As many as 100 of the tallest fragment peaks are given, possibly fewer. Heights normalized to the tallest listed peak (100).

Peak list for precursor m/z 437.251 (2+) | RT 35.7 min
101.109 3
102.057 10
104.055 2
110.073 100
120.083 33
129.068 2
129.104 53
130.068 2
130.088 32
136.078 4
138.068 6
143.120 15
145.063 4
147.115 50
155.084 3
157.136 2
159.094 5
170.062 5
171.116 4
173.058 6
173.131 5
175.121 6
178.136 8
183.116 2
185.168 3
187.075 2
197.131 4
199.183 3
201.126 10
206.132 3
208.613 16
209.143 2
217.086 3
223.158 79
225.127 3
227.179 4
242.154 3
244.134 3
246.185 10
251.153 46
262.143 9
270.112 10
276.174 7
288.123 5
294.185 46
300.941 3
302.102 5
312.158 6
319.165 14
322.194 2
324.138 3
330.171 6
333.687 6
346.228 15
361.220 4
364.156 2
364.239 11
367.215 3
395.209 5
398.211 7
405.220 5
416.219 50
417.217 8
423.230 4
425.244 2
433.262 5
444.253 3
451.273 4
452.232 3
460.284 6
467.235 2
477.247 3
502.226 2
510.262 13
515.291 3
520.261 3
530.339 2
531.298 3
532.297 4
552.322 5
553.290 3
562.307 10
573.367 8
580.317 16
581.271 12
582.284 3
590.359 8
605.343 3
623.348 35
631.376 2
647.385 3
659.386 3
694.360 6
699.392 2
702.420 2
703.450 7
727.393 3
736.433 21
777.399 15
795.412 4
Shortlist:
- HILSEFK [0.99]
Explained intensity: 63% | Bonds covered: 6 of 6 | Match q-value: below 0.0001 | Observed mass: 872.487 Da
Interpreted peaks:
- imm. H, 110.073
- a2, 223.158
- y1-H2O, 129.104
- y1, 147.115
- y2, 294.185
- b2, 251.153
- y5, 623.348
- imm. F, 120.083
- y1-NH3, 130.088
- y6, 736.433
- b5, 580.317
- b3-H2O, 346.228
- y4, 510.262
- b3, 364.239
- b5-H2O, 562.307
- int. LS, 201.126
- imm. E, 102.057
- y2-H2O, 276.174
- int. LSE, 330.171
- int. LSE-H2O, 312.158
- y3-H2O, 405.220
- int. LS-CO, 173.131
- a5, 552.322
- b4-H2O, 433.262
- b4, 451.273
- y3, 423.230
- int. IL, 227.179
- b6, 727.393
- int. SE, 217.086
- int. IL-CO, 199.183
- imm. K, 101.109
- y5-H2O, 605.343
- int. LS-H2O, 183.116
- a6, 699.392
- int. SEF, 364.156

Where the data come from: Experimental condition: material: bacterial cells; medium: meat simulation medium; time: exponential growth phase. The protease used was trypsin. Instrument and fragmentation method: Q Exactive HF-X, HCD.